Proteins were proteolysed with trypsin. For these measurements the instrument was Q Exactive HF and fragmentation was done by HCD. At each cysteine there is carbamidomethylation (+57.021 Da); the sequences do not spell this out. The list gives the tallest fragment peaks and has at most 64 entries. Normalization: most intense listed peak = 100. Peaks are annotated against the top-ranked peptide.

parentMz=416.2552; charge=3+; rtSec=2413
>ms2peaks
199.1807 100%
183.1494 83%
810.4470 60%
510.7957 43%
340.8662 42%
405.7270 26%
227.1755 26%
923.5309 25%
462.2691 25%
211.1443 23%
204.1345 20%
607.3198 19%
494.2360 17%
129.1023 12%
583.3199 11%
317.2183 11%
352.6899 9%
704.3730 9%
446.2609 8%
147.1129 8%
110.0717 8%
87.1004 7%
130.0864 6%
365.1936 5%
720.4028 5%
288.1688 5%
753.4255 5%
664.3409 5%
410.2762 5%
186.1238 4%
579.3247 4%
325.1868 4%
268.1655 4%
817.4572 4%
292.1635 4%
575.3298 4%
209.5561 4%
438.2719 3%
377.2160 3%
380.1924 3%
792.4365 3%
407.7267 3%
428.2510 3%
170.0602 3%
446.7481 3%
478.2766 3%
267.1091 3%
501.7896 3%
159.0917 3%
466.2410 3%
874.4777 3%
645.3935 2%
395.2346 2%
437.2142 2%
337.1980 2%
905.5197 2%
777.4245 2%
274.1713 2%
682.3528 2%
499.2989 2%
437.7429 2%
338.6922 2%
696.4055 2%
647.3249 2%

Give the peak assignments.
y1 +K at 147.1129, y2 +G at 204.1345, y3 +I at 317.2183, y4 +E at 446.2609, y5 +H at 583.3199, y5 2+ at 292.1635, y6 +L at 696.4055, y7 +G at 753.4255, y7 2+ at 377.2160, y8 +G at 810.4470, y8 2+ at 405.7270, y9 +L at 923.5309, y9 2+ at 462.2691, y10 2+ +P at 510.7957, y10 3+ at 340.8662, b2 +IL at 227.1755, y1-H2O at 129.1023, y1-NH3 at 130.0864, y2-H2O at 186.1238, y4-H2O at 428.2510, y8-H2O at 792.4365, y9-H2O at 905.5197, y10-H2O 2+ at 501.7896, a2 at 199.1807, int(LP-CO) at 183.1494, int(LP) at 211.1443, int(HE) at 267.1091, int(PLG) at 268.1655, int(PLGG) at 325.1868, int(GGLH) at 365.1936, int(LHE) at 380.1924, int(GLHE) at 437.2142, int(PLGGL) at 438.2719, int(PLGGLH) at 575.3298, imm H at 110.0717

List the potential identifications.
ILPLGGLHEIGK [very high]